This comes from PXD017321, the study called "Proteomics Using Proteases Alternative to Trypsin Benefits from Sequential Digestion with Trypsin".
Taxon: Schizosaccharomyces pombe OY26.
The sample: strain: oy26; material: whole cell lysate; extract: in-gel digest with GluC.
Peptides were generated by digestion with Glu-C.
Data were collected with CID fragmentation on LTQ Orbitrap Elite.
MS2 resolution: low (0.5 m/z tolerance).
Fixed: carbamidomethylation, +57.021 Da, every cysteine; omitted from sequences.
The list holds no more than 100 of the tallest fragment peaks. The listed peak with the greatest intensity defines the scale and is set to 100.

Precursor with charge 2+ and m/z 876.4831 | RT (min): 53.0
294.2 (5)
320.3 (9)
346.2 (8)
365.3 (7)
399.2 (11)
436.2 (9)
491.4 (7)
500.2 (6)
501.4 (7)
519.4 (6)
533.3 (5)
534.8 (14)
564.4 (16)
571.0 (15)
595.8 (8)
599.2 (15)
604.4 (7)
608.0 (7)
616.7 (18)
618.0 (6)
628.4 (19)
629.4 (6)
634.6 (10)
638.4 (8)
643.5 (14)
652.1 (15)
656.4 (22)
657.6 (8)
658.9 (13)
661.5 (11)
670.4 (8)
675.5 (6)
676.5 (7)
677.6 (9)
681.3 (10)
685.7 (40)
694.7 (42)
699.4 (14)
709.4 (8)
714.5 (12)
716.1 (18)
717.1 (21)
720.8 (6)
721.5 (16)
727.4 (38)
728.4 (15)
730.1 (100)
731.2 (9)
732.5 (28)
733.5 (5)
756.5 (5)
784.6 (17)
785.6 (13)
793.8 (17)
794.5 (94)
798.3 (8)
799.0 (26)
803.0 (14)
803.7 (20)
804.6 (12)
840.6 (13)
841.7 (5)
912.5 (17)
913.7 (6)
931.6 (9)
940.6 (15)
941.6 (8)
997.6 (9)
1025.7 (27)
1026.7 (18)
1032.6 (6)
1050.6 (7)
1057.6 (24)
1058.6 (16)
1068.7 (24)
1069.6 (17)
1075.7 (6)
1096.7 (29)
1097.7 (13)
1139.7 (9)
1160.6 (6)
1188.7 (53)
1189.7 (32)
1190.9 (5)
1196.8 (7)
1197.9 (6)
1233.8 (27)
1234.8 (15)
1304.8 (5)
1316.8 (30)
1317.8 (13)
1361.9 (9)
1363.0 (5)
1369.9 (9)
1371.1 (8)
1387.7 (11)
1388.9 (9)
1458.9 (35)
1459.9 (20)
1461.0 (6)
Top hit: GVYAGAHAGKYIKAAKF - 99%
Calculated mass: 1750.9519 Da
Intensity explained: 53%
Bond coverage: 12 of 16
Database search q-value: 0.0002
From protein: Enolase 1-1 (eno101, P40370)
Species: Schizosaccharomyces pombe
Observed mass: 1750.952 Da
Order not shown by the fragments: G1-Y3, G9-K10, K16-F17
Fragment assignments:
m/z 294.2: y2
m/z 365.3: y3
m/z 436.2: y4
m/z 564.4: y5
m/z 677.6: y6
m/z 840.6: y7
m/z 1025.7: y9
m/z 1096.7: y10
m/z 1233.8: y11
m/z 1304.8: y12
m/z 1361.9: y13
m/z 717.1: y14^2
m/z 320.3: b3
m/z 519.4: b6
m/z 656.4: b7
m/z 727.4: b8
m/z 912.5: b10
m/z 1075.7: b11
m/z 1188.7: b12
m/z 1316.8: b13
m/z 1387.7: b14
m/z 694.7: b14^2
m/z 1458.9: b15
m/z 730.1: b15^2
m/z 501.4: b6-H2O
m/z 638.4: b7-H2O
m/z 709.4: b8-H2O
m/z 1057.6: b11-H2O
m/z 1369.9: b14-H2O
m/z 491.4: a6
m/z 628.4: a7
m/z 699.4: a8
m/z 756.5: a9
m/z 1160.6: a12
m/z 657.6: b7 iso1
m/z 728.4: b8 iso1
m/z 841.7: y7 iso1
m/z 913.7: b10 iso1
m/z 1026.7: y9 iso1
m/z 1097.7: y10 iso1
m/z 1189.7: b12 iso1
m/z 1234.8: y11 iso1
m/z 1317.8: b13 iso1
m/z 1363.0: y13 iso1
m/z 1388.9: b14 iso1
m/z 1459.9: b15 iso1